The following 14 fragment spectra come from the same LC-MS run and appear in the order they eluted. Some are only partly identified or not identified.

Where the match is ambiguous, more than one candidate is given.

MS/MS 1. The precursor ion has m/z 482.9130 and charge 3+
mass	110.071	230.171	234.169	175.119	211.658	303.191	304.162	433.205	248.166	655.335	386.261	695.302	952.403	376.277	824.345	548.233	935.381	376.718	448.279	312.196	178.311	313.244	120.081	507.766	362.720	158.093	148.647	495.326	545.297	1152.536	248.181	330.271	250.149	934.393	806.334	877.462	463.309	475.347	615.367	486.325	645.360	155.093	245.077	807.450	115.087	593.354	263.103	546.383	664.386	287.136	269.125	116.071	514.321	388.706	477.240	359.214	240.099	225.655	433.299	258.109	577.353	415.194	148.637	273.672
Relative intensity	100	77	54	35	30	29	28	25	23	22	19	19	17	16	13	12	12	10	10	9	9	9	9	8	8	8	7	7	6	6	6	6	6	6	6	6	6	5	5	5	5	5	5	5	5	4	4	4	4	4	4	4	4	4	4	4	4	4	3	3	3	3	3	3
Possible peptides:
* HK[TMT6plex]QEFDEER (very strong, 99%)
Molecular formula: C59[13C]4H96N17[15N]O21 | Precursor mass error: +4.8 ppm | Explained intensity: 65% | Bonds covered: 8 of 8
Interpreted peaks: y1 = 175.119; y2 = 304.162; y3 = 433.205; y4 = 548.233; y5 = 695.302; y6 = 824.345; y7 = 952.403; y8²⁺ = 655.335; b2 = 495.326; b2²⁺ = 248.166; b3²⁺ = 312.196; b4²⁺ = 376.718; b6²⁺ = 507.766; y1-NH3 = 158.093; y2-NH3 = 287.136; y3-H2O = 415.194; y6-H2O = 806.334; y7-H2O = 934.393; y7-NH3 = 935.381; b3-H2O²⁺ = 303.191; p-NH3³⁺ = 477.240; internal-QE-H2O = 240.099; internal-DE = 245.077; internal-QE = 258.109; internal-FD = 263.103; internal-K[TMT6plex]Q = 486.325; internal-K[TMT6plex]QE = 615.367; H immonium = 110.071; F immonium = 120.081; intact tag = 230.171

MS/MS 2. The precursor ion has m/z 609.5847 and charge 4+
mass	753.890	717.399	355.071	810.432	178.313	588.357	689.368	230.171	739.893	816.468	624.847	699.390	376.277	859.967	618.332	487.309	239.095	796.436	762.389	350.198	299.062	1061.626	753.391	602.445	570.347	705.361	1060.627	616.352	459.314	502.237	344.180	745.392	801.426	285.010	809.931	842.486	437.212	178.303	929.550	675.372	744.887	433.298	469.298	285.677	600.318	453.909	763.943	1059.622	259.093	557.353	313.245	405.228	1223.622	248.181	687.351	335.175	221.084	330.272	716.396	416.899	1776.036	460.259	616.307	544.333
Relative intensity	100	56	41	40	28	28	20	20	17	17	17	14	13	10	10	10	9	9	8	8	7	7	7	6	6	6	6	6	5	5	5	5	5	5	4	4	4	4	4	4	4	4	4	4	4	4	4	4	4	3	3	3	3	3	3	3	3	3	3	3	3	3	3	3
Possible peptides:
* [TMT6plex]-TEGTSGEK[TMT6plex]EEIVEET[Dehydrated]K[TMT6plex] (strong, 85%)
Molecular formula: C96[13C]12H178N21[15N]3O38 | Precursor mass error: +2.0 ppm | Explained intensity: 67% | Bonds covered: 12 of 15 | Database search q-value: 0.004
Interpreted peaks: y1 = 376.277; y2 = 459.314; y3 = 588.357; y4 = 717.399; y5 = 816.468; y6 = 929.550; b2 = 460.259; b4 = 618.332; b5 = 705.361; b6 = 762.389; b8²⁺ = 624.847; b9²⁺ = 689.368; b10²⁺ = 753.890; b11²⁺ = 810.432; b12²⁺ = 859.967; y3-H2O = 570.347; y3-H2O²⁺ = 285.677; y4-H2O = 699.390; y4-H2O²⁺ = 350.198; y9-H2O²⁺ = 763.943; b4-H2O = 600.318; b5-H2O = 687.351; b10-H2O²⁺ = 744.887; b11-H2O²⁺ = 801.426; internal-EE = 259.093; internal-EK[TMT6plex]-H2O = 469.298; internal-EK[TMT6plex] = 487.309; internal-GEK[TMT6plex] = 544.333; internal-EK[TMT6plex]E = 616.352; internal-EK[TMT6plex]EE = 745.392; intact tag = 230.171

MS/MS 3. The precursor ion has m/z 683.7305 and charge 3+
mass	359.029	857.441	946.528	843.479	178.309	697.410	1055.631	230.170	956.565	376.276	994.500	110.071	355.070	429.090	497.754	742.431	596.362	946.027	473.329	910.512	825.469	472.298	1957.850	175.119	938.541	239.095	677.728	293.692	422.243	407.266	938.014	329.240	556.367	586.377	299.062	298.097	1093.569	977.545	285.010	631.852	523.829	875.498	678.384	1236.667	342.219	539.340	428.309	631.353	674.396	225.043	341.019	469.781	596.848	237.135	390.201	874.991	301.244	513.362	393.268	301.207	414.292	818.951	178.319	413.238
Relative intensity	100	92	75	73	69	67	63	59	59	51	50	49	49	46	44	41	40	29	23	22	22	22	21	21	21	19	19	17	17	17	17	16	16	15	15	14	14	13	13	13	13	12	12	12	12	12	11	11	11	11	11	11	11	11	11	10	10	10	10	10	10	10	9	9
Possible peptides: no reliable match

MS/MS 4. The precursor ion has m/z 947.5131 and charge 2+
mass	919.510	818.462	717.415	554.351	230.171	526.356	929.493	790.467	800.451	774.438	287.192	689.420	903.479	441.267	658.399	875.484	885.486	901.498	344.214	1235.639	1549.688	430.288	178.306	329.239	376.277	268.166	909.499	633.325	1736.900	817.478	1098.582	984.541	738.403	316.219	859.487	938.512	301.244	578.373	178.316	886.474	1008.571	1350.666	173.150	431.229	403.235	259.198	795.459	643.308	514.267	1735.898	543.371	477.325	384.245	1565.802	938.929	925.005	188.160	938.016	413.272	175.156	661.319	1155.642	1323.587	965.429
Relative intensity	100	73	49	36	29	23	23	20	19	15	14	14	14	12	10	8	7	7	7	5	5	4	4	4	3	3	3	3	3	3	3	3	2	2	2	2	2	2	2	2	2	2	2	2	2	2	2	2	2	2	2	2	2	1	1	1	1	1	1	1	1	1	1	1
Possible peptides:
* [TMT6plex]-VTIDHNVFC[Carbamidomethyl]TTK[TMT6plex] as its M+1 isotope (strong, 90%)
Molecular formula: C78[13C]8H139N19[15N]2O24S | Explained intensity: 14% | Bonds covered: 11 of 11 | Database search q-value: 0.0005
Interpreted peaks: y1 = 376.277; y2 = 477.325; y3 = 578.373; y4 = 738.403; y6 = 984.541; y7 = 1098.582; y8 = 1235.639; y9 = 1350.666; b1 = 329.239; b2 = 430.288; b3 = 543.371; b4 = 658.399; b5 = 795.459; b6 = 909.499; b7 = 1008.571; b8 = 1155.642; a1 = 301.244; p-H2O²⁺ = 938.016; p-NH3²⁺ = 938.512; intact tag = 230.171

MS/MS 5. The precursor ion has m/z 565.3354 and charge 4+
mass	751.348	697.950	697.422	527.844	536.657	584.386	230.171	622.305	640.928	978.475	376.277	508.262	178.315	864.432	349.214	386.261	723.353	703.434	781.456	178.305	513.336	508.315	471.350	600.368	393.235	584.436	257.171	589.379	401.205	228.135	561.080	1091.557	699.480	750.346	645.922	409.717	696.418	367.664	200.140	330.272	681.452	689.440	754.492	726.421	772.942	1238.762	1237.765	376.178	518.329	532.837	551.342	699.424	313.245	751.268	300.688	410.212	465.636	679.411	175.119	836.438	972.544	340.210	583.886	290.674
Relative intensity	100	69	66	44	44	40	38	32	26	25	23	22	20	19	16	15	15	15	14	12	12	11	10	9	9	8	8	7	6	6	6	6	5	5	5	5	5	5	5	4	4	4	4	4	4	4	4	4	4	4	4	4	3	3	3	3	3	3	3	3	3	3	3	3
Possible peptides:
* [TMT6plex]-YN[Deamidated]NEINLLK[TMT6plex]PSHK[TMT6plex] (very strong, 98%)
Molecular formula: C94[13C]12H171N22[15N]3O28 | Precursor mass error: +3.8 ppm | Explained intensity: 75% | Bonds covered: 12 of 12 | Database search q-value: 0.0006
Interpreted peaks: y1 = 376.277; y2 = 513.336; y2²⁺ = 257.171; y3 = 600.368; y3²⁺ = 300.688; y4 = 697.422; y4²⁺ = 349.214; y5²⁺ = 527.844; y6²⁺ = 584.386; y7²⁺ = 640.928; y8²⁺ = 697.950; y8³⁺ = 465.636; y9²⁺ = 754.492; b1 = 393.235; b2 = 508.262; b3 = 622.305; b4 = 751.348; b5 = 864.432; b6 = 978.475; b7 = 1091.557; b9²⁺ = 781.456; y4-H2O = 679.411; y4-H2O²⁺ = 340.210; y8-NH3²⁺ = 689.440; b9-NH3²⁺ = 772.942; a4 = 723.353; a5 = 836.438; p-NH3⁴⁺ = 561.080; internal-IN-CO = 200.140; internal-IN = 228.135; internal-LK[TMT6plex] = 471.350; internal-LLK[TMT6plex] = 584.436; intact tag = 230.171

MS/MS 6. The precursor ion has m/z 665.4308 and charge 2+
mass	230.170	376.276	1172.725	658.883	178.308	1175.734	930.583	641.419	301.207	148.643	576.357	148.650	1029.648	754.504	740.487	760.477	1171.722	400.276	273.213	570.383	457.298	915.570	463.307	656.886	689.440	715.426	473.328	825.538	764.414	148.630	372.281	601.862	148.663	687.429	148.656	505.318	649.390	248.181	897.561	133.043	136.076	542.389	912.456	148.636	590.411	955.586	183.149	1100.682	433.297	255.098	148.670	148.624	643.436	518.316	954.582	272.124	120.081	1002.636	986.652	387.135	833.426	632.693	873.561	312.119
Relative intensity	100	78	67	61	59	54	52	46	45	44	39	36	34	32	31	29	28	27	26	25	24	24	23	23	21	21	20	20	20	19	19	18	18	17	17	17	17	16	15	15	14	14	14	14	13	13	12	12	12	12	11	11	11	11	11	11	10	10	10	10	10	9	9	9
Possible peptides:
* [TMT6plex]-AVGLALAEK[TMT6plex] (very strong, 99%)
Molecular formula: C55[13C]8H110N12[15N]2O16 | Precursor mass error: +2.8 ppm | Explained intensity: 43% | Bonds covered: 8 of 8 | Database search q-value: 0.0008
Interpreted peaks: y1 = 376.276; y2 = 505.318; y3 = 576.357; y4 = 689.440; y5 = 760.477; y6 = 873.561; y7 = 930.583; y8 = 1029.648; b1 = 301.207; b2 = 400.276; b3 = 457.298; b4 = 570.383; b5 = 641.419; b6 = 754.504; b7 = 825.538; b8 = 954.582; a1 = 273.213; a2 = 372.281; a4 = 542.389; intact tag = 230.170

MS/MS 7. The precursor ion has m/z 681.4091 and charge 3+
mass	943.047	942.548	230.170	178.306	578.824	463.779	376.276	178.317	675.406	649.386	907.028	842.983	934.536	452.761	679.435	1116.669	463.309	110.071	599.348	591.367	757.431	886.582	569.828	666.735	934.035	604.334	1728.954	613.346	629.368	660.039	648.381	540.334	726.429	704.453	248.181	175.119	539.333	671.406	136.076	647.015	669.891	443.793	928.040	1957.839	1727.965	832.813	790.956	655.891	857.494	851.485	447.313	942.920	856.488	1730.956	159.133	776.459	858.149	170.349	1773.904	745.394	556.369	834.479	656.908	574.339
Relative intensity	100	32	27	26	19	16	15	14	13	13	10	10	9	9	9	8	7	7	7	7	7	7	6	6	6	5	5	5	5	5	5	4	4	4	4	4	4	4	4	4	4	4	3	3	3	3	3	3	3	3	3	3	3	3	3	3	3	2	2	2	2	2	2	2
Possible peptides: no peptide assigned

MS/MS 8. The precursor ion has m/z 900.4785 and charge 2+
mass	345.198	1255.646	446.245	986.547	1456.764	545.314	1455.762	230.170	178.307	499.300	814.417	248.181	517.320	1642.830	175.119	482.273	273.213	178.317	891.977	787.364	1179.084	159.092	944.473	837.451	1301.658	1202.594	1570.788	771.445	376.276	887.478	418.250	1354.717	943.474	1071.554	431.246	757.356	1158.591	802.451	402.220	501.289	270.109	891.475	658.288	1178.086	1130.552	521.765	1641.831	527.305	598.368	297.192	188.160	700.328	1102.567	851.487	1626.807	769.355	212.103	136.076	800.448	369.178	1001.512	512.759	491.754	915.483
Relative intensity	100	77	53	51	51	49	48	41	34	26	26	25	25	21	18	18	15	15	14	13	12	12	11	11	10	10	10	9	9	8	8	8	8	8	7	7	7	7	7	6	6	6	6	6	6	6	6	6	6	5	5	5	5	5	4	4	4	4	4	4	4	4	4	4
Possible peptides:
* [TMT6plex]-N[Deamidated]TVPGDVSAMVPGGIR (very strong, 99%)
Molecular formula: C74[13C]4H131N20[15N]O25S | Precursor mass error: -1.4 ppm | Explained intensity: 57% | Bonds covered: 11 of 15 | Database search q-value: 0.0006
Interpreted peaks: y1 = 175.119; y5 = 499.300; y6 = 598.368; y8 = 800.448; y9 = 887.478; y10 = 986.547; y12 = 1158.591; y13 = 1255.646; y14 = 1354.717; b1 = 345.198; b2 = 446.245; b3 = 545.314; b6 = 814.417; b9 = 1071.554; b10 = 1202.594; b11 = 1301.658; y5-NH3 = 482.273; b3-H2O = 527.305; a2 = 418.250; a3 = 517.320; p-H2O²⁺ = 891.475; internal-PGG = 212.103; internal-PGD = 270.109; internal-VPGD = 369.178; intact tag = 230.170

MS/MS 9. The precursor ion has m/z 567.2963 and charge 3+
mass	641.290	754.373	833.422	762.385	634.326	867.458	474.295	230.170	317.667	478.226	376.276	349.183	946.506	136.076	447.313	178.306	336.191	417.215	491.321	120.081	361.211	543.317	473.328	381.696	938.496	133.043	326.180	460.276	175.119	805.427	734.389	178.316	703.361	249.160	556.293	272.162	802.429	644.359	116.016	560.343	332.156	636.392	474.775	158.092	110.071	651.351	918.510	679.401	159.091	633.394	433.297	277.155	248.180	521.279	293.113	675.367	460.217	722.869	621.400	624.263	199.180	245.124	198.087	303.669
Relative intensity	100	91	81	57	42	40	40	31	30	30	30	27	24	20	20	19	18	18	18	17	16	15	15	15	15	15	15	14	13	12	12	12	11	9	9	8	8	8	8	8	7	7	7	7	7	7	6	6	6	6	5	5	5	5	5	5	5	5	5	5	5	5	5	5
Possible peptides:
* [TMT6plex]-MLC[Carbamidomethyl]QALLYESSR (very strong, 99%)
Molecular formula: C70[13C]4H123N18[15N]O22S2 | Precursor mass error: +2.0 ppm | Explained intensity: 64% | Bonds covered: 10 of 11 | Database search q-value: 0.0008
Interpreted peaks: y1 = 175.119; y3 = 349.183; y4 = 478.226; y5 = 641.290; y6 = 754.373; y7 = 867.458; y8 = 938.496; b1 = 361.211; b2 = 474.295; b3 = 634.326; b4 = 762.385; b5 = 833.422; b6 = 946.506; y1-NH3 = 158.092; y2-NH3 = 245.124; y3-NH3 = 332.156; y4-H2O = 460.217; y5-NH3 = 624.263; a4 = 734.389; a5 = 805.427; a6 = 918.510; internal-LY-CO = 249.160; internal-LY = 277.155; internal-YE = 293.113; C(cam) immonium = 133.043; Y immonium = 136.076; intact tag = 230.170

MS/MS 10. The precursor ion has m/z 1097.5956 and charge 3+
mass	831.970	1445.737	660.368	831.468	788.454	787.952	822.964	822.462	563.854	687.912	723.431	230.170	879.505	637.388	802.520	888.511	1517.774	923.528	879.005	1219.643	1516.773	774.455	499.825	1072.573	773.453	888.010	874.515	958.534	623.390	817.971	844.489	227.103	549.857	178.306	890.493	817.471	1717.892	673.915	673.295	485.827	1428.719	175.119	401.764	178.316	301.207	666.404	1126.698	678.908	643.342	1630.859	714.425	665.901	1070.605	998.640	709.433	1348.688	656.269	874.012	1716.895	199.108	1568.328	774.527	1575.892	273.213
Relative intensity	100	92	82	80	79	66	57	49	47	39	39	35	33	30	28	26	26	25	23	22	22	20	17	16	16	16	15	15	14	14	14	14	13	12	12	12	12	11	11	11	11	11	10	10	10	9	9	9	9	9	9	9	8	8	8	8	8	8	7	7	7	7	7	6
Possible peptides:
* [TMT6plex]-ASGK[TMT6plex]PVQFTAESLAPEFNNAIPSSLTR (very strong, 99%)
Molecular formula: C141[13C]8H238N36[15N]2O45 | Precursor mass error: -1.9 ppm | Explained intensity: 85% | Bonds covered: 19 of 26 | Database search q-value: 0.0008
Interpreted peaks: y1 = 175.119; y6 = 660.368; y7 = 773.453; y8 = 844.489; y9 = 958.534; y10 = 1072.573; y11 = 1219.643; y12 = 1348.688; y13 = 1445.737; y14 = 1516.773; y16 = 1716.895; b1 = 301.207; b4 = 802.520; b4²⁺ = 401.764; b6 = 998.640; b6²⁺ = 499.825; b7 = 1126.698; b7²⁺ = 563.854; b8²⁺ = 637.388; b9²⁺ = 687.912; b10²⁺ = 723.431; b11²⁺ = 787.952; b12²⁺ = 831.468; b13²⁺ = 888.010; b14²⁺ = 923.528; y6-NH3 = 643.342; y13-NH3 = 1428.719; b9-H2O²⁺ = 678.908; b10-H2O²⁺ = 714.425; b12-H2O²⁺ = 822.462; b13-H2O²⁺ = 879.005; b13-NH3²⁺ = 879.505; a1 = 273.213; a4 = 774.527; internal-PE-CO = 199.108; internal-PE = 227.103; internal-PEFNNA = 673.295; intact tag = 230.170; b11²⁺ M+1 = 788.454; b12-H2O²⁺ M+1 = 822.964; b12²⁺ M+1 = 831.970; b13²⁺ M+1 = 888.511; y14 M+1 = 1517.774; y16 M+1 = 1717.892

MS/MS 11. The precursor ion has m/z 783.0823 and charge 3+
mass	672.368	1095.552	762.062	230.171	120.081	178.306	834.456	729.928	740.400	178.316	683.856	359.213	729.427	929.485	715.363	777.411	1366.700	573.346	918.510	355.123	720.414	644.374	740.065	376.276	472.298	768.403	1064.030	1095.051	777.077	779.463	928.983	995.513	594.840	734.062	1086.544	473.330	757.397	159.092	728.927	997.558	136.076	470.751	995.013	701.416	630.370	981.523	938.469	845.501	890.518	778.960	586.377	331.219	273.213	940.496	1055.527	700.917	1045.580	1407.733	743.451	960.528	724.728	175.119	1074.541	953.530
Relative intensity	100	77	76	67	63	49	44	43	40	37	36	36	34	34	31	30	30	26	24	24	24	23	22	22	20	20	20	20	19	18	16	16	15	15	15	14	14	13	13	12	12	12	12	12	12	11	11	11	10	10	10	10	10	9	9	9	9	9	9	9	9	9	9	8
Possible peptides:
* [TMT6plex]-EITFNFPTIDK[TMT6plex]LDGQE with a sodium ion in place of a proton (+21.982 Da) (unlocalised) (strong, 90%)
Protein: Ribulose bisphosphate carboxylase large chain (rbcL, O03042) | Location: 464-479 | Protein's organism: Arabidopsis thaliana
Interpreted peaks: y3 = 355.123; y6 = 940.496; y6²⁺ = 470.751; y7 = 1055.527; y10 = 1366.700; y10²⁺ = 683.856; y11²⁺ = 757.397; y14²⁺ = 938.469; y15²⁺ = 995.013; b1 = 359.213; b2 = 472.298; b3 = 573.346; b4 = 720.414; b5 = 834.456; b6 = 981.523; b10 = 1407.733; a1 = 331.219; a6 = 953.530; p-H2O³⁺ = 777.077; p-NH3³⁺ = 777.411; internal-IDK[TMT6plex] = 586.377; F immonium = 120.081; intact tag = 230.171; y15²⁺ M+1 = 995.513

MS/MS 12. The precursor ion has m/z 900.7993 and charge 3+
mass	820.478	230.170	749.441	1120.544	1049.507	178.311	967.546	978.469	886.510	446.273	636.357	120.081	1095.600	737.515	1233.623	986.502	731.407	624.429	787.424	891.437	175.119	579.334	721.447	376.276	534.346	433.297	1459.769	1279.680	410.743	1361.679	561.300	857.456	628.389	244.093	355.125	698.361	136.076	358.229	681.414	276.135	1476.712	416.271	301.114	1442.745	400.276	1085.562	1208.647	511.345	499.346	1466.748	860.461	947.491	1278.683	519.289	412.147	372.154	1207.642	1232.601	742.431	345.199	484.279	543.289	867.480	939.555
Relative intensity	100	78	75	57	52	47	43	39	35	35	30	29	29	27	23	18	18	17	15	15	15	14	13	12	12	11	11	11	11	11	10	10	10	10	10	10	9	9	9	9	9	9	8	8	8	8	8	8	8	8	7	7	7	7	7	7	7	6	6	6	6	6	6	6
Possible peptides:
* [TMT6plex]-SVYGIAFQQDGALAASC[Carbamidomethyl]GLDSLAR as its M+1 isotope (very strong, 99%)
Molecular formula: C114[13C]4H188N31[15N]O38S | Explained intensity: 65% | Bonds covered: 18 of 23 | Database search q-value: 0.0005
Interpreted peaks: y1 = 175.119; y4 = 446.273; y5 = 561.300; y7 = 731.407; y8 = 891.437; y9 = 978.469; y10 = 1049.507; y11 = 1120.544; y12 = 1233.623; y14 = 1361.679; y15 = 1476.712; b2 = 416.271; b3 = 579.334; b4 = 636.357; b5 = 749.441; b6 = 820.478; b7 = 967.546; b8 = 1095.600; b12 = 1466.748; y5-H2O = 543.289; a5 = 721.447; a7 = 939.555; internal-QD = 244.093; internal-FQ = 276.135; internal-QDG = 301.114; internal-QQD = 372.154; F immonium = 120.081; Y immonium = 136.076; intact tag = 230.170

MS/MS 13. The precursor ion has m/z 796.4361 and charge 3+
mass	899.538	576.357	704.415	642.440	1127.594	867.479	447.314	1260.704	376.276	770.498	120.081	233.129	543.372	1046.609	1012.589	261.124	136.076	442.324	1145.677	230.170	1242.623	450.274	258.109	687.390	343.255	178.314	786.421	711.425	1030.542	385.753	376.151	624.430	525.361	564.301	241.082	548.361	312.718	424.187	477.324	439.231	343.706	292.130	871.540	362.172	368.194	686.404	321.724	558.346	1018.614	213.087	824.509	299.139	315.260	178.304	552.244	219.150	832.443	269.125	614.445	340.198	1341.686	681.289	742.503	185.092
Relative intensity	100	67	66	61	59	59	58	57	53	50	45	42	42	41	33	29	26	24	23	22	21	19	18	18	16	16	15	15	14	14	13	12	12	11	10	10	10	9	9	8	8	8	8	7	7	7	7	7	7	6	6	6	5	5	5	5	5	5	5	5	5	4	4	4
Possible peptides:
* [TMT6plex]-IVTVQEFVDPYYQEAK[TMT6plex] (very strong, 99%)
Molecular formula: C106[13C]8H173N21[15N]2O32 | Precursor mass error: +1.6 ppm | Explained intensity: 85% | Bonds covered: 15 of 15 | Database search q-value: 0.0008
Interpreted peaks: y1 = 376.276; y2 = 447.314; y3 = 576.357; y4 = 704.415; y5 = 867.479; y6 = 1030.542; y7 = 1127.594; y7²⁺ = 564.301; y8 = 1242.623; y9 = 1341.686; b1 = 343.255; b2 = 442.324; b3 = 543.372; b4 = 642.440; b5 = 770.498; b6 = 899.538; b7 = 1046.609; b8 = 1145.677; b9 = 1260.704; y3-H2O = 558.346; y4-H2O = 686.404; y4-NH3 = 687.390; y4-H2O²⁺ = 343.706; b3-H2O = 525.361; b4-H2O = 624.430; a1 = 315.260; a4 = 614.445; a5 = 742.503; a6 = 871.540; a7 = 1018.614; internal-DP-CO = 185.092; internal-DP = 213.087; internal-PY-CO = 233.129; internal-QE = 258.109; internal-PY = 261.124; internal-YQ = 292.130; internal-FVD = 362.172; internal-DPY = 376.151; internal-PYY = 424.187; internal-PYYQ = 552.244; internal-PYYQE = 681.289; F immonium = 120.081; Y immonium = 136.076; intact tag = 230.170

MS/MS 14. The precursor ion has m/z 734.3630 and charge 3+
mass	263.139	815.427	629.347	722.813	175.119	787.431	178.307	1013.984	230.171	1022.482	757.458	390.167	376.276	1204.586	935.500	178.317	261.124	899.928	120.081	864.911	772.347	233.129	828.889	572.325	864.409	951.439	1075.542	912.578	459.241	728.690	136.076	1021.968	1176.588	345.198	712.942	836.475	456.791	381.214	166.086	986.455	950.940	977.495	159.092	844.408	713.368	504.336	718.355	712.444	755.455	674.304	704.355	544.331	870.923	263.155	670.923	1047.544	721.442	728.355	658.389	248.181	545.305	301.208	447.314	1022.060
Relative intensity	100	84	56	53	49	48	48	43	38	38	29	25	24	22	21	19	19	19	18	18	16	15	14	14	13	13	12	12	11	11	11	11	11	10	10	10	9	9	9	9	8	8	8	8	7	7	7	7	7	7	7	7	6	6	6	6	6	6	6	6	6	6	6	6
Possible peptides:
* [TMT6plex]-AC[Carbamidomethyl]WALGC[Carbamidomethyl]ASTDVIAAIDR + a sodium ion in place of a proton (+21.982 Da) (site open) (weak, 40%)
Interpreted peaks: y1 = 175.119; y5 = 545.305; y6 = 658.389; y7 = 757.458; y16²⁺ = 870.923; y17²⁺ = 950.940; b1 = 301.208; b4 = 718.355; y9-H2O = 977.495; p-H2O³⁺ = 728.355; p-NH3³⁺ = 728.690; W immonium = 159.092; intact tag = 230.171; y17²⁺ M+1 = 951.439

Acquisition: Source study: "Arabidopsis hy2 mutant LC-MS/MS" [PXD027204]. This one is from Arabidopsis thaliana. The study asks how the phytochromobilin synthase gene HY2 takes part in the salt stress response of Arabidopsis. Seedlings of wild type (Col-4) and the hy2 mutant were treated with 200 mM NaCl or water (mock) for 5 h. Proteins were compared by TMT6-labelled quantitative proteomics with peptide pre-fractionation. Seedlings lysed in urea/SDS buffer, FASP digestion, TMT6 labelling, offline pre-fractionation on Ultimate 3000, nano-LC-MS/MS on Orbitrap Fusion Lumos with EASY-nLC; Proteome Discoverer 2.1 and Scaffold Q+. Recorded for this sample: strain: Col-4; material: seedlings; genotype: wild type; medium: half-strength Murashige and Skoog, 1% sucrose, agar; fraction: 5. Enzymatic digestion was performed using trypsin. Note that the data were acquired on Orbitrap Fusion Lumos with HCD fragmentation.